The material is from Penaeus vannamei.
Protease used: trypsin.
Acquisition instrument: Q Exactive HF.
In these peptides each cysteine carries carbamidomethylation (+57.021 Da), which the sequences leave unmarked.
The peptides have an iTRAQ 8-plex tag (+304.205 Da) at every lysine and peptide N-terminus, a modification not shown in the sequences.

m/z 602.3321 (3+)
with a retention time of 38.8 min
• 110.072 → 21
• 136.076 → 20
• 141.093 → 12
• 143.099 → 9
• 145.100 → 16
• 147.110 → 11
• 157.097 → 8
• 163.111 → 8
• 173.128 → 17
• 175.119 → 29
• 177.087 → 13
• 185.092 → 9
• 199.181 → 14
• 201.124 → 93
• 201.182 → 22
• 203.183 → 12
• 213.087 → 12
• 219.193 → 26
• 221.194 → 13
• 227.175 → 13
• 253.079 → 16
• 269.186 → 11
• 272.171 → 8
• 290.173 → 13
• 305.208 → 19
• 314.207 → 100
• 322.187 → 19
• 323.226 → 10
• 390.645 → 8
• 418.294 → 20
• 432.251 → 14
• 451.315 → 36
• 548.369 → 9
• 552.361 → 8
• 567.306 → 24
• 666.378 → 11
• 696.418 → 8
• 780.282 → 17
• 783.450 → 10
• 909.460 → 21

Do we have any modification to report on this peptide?
No, there is none to report.

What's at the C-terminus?
That is lysine (K).

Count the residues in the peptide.
11 residues.

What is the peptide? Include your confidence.
FDVQDLSGSTK
Certainty: 99%

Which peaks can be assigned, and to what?
- 451.32: y1+
- 552.36: y2+
- 696.42: y4+
- 783.45: y5+
- 567.31: b2+
- 666.38: b3+
- 909.46: b5+

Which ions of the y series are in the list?
y1, y2, y4 and y5.

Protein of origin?
Choline transporter-like protein (C7M84_001388, A0A3R7PX50), residues 92 to 102.

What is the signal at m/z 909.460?
m/z 909.460 corresponds to b5+, i.e. the first 5 residues (FDVQD), charge 1+.